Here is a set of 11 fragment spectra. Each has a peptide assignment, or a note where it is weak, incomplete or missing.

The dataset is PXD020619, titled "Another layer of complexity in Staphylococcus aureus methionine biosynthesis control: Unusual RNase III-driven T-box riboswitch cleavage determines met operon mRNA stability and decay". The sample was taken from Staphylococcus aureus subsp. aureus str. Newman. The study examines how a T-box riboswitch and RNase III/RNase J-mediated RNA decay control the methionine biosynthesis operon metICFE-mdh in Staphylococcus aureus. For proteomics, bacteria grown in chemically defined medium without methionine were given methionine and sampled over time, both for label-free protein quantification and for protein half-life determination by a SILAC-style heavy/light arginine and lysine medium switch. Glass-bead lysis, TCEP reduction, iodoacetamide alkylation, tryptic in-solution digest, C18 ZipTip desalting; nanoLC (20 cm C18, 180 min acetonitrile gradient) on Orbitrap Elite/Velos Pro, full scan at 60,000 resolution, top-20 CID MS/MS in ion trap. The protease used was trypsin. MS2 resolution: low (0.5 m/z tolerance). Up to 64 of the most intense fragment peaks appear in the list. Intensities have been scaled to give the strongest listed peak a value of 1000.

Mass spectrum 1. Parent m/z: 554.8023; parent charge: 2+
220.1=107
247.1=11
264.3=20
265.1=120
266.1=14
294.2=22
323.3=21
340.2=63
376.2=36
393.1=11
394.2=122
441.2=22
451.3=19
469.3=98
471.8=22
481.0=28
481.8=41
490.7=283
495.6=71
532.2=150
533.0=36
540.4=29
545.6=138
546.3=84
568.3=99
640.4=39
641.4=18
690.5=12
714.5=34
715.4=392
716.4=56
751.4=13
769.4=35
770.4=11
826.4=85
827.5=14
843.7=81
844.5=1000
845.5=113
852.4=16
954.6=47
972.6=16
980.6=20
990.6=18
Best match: unassigned
Measured neutral mass: 1107.590 Da

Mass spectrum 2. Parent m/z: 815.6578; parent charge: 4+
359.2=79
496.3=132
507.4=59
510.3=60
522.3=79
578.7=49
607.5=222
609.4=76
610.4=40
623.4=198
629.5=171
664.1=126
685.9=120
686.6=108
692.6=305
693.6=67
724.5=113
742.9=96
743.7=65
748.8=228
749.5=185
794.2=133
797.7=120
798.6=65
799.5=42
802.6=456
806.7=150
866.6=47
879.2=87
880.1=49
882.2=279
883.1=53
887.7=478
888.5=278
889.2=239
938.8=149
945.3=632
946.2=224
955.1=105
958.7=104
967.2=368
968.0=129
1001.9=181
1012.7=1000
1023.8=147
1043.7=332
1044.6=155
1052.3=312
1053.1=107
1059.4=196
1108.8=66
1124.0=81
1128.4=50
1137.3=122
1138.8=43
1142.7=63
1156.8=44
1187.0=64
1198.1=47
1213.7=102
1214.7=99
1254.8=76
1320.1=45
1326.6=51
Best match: unknown
Measured neutral mass: 3258.602 Da

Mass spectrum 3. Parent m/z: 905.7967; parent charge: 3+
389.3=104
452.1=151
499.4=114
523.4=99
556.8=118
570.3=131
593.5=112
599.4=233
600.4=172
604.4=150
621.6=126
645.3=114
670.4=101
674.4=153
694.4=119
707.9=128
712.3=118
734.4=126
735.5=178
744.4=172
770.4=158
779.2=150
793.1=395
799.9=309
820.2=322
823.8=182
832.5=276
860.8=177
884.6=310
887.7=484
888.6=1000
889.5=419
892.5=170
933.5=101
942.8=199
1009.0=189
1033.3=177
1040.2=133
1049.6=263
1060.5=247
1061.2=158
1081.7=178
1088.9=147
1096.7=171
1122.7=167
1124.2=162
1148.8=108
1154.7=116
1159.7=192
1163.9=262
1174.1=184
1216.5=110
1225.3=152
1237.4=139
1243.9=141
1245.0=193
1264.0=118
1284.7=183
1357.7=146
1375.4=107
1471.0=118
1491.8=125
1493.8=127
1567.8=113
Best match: no reliable match
Measured neutral mass: 2714.368 Da

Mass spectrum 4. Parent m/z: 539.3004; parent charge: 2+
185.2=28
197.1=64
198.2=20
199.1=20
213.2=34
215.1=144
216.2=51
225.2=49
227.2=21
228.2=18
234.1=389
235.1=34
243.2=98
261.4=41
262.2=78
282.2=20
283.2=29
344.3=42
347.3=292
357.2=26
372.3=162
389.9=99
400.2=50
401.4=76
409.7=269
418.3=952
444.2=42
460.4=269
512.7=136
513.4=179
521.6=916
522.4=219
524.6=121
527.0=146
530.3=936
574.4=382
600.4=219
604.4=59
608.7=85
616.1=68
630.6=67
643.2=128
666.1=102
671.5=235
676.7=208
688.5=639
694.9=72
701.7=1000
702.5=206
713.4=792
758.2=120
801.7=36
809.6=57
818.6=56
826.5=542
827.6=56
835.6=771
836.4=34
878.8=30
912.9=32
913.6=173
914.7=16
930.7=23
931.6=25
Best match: EIFNNLLSK (confidence 0.98)
Intensity explained: 58%
Measured neutral mass: 1076.586 Da
Peak annotations: 215.1 (a2) | 225.2 (b2-H2O) | 234.1 (y2) | 243.2 (b2) | 347.3 (y3) | 372.3 (b3-H2O) | 418.3 (y7++) | 460.4 (y4) | 530.3 (p-H2O++) | 574.4 (y5) | 600.4 (b5-H2O) | 671.5 (y6-NH3) | 688.5 (y6) | 713.4 (b6-H2O) | 826.5 (b7-H2O) | 835.6 (y7) | 836.4 (y7 M+1) | 913.6 (b8-H2O) | 930.7 (y8-H2O)

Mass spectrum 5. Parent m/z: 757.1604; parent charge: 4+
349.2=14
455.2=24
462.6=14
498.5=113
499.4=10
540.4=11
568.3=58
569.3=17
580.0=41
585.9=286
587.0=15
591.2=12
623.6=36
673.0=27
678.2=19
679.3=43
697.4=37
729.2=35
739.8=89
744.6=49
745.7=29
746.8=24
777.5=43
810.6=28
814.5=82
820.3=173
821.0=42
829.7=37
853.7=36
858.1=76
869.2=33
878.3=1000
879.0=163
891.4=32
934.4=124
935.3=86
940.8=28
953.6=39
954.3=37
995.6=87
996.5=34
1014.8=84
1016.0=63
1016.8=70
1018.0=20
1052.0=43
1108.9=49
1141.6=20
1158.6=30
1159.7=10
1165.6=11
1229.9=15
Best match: no reliable match
Measured neutral mass: 3024.612 Da

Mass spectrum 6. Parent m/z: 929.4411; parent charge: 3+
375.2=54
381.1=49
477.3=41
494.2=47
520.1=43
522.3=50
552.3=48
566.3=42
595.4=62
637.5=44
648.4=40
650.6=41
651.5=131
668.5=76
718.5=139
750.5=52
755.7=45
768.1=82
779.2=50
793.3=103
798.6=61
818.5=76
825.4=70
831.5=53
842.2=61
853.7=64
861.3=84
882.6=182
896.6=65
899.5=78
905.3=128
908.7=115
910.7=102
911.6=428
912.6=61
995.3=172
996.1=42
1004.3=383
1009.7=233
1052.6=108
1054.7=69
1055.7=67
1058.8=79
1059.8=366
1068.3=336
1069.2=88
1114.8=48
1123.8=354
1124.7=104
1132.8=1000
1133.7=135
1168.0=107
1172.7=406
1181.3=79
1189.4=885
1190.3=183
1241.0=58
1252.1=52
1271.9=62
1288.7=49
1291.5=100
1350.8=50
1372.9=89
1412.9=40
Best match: no confident match
Measured neutral mass: 2785.301 Da

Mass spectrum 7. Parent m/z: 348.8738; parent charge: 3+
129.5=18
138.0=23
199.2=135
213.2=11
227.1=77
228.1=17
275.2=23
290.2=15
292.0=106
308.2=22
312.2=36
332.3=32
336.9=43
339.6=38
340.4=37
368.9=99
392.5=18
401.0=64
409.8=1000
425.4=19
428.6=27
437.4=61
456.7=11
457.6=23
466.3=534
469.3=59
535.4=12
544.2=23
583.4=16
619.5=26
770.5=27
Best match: unknown
Measured neutral mass: 1043.600 Da

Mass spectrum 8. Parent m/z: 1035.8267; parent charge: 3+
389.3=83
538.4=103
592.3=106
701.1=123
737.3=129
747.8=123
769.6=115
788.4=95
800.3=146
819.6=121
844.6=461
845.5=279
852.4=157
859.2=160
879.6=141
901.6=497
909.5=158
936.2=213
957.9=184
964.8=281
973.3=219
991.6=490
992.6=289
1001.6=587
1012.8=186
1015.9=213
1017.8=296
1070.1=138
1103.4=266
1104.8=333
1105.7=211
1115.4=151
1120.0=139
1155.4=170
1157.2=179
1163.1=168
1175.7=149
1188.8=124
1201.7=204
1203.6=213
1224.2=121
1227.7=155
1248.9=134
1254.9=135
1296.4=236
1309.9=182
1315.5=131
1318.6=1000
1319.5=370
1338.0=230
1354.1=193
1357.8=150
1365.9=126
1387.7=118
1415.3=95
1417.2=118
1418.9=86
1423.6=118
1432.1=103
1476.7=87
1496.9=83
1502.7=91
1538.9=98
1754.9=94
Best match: unidentified
Measured neutral mass: 3104.458 Da

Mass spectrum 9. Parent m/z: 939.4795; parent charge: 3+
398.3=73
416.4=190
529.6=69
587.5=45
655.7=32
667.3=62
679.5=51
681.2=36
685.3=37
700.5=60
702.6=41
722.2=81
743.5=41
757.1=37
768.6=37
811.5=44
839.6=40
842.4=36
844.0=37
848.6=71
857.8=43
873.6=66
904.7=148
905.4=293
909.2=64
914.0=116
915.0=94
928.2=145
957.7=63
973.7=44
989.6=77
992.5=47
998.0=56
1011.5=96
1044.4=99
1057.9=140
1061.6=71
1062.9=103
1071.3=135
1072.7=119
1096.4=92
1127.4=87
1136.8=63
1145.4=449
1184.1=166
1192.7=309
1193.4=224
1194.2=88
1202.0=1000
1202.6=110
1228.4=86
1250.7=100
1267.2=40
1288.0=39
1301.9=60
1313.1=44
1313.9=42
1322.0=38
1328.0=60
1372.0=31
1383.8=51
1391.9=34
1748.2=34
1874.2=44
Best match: not identified
Measured neutral mass: 2815.417 Da

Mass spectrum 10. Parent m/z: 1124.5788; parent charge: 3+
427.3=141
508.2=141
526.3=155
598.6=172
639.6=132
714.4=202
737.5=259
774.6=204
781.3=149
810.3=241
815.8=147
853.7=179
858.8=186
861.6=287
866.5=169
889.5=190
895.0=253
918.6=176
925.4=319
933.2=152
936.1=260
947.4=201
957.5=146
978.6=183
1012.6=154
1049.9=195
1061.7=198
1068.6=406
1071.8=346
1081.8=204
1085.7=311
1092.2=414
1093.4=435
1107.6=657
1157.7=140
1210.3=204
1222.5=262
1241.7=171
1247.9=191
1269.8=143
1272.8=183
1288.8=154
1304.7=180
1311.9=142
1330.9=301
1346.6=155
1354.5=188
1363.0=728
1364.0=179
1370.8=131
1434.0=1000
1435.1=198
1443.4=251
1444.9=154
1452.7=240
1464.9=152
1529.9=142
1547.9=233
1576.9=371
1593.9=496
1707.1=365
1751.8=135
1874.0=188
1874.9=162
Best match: no peptide assigned
Measured neutral mass: 3370.715 Da

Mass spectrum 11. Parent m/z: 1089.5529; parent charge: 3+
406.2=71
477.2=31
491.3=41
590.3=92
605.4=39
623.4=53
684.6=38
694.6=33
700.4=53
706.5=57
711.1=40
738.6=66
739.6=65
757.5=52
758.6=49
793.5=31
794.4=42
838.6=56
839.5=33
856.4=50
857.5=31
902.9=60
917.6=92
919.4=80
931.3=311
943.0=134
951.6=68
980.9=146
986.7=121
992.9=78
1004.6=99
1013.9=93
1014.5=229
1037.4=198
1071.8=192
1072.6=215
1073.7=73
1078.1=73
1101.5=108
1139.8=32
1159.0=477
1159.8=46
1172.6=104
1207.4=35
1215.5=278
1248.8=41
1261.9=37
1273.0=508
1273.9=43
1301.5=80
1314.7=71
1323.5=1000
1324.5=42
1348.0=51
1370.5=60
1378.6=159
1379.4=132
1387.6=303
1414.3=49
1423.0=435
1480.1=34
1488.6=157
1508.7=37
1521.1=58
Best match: no confident match
Measured neutral mass: 3265.637 Da